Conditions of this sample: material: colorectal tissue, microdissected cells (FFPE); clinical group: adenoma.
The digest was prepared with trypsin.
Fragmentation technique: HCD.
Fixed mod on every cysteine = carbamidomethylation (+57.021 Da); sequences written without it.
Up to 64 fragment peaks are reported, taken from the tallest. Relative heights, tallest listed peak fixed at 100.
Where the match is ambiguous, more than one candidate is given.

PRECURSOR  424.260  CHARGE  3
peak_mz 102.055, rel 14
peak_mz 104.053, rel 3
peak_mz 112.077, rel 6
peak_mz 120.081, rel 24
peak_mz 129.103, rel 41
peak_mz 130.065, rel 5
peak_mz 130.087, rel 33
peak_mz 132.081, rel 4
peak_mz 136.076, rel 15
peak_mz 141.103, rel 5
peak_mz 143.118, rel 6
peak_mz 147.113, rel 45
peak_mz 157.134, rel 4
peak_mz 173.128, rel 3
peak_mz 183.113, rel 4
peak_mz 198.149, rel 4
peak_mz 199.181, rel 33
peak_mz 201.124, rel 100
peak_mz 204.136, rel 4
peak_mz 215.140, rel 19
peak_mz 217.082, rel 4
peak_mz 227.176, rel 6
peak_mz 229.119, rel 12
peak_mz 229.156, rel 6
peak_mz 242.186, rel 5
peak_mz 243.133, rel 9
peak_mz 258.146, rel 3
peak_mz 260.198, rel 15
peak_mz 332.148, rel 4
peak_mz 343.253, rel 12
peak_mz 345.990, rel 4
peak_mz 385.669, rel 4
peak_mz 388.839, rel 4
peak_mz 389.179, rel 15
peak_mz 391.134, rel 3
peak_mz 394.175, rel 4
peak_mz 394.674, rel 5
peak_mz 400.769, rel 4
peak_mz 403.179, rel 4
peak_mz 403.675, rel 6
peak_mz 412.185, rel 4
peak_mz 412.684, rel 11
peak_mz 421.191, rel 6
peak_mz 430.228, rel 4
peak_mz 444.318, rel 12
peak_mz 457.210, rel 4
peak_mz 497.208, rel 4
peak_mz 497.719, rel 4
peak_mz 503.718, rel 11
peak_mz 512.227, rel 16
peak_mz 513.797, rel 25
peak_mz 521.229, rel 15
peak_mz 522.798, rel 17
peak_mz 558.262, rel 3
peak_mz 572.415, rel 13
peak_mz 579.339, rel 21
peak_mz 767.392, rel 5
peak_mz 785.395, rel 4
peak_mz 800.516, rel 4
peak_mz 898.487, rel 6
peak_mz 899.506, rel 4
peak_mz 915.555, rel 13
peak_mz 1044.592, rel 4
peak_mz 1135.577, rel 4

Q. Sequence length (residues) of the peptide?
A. Peptide length = 11 residues.

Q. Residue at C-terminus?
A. Residue: lysine (K).

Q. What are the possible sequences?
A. ILEDDLKAIIK
Confidence: 99%

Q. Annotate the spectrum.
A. imm. E at 102.055; y1-H2O at 129.103; y1-NH3 at 130.087; y1 at 147.113; a2 at 199.181; b2 at 227.176; y2-H2O at 242.186; y2 at 260.198; y6++ at 343.253; y7++ at 400.769; y4 at 444.318; y9-H2O++ at 513.797; y9++ at 522.798; y5 at 572.415; y10++ at 579.339; y7 at 800.516; b8 at 898.487; y8 at 915.555; y9 at 1044.592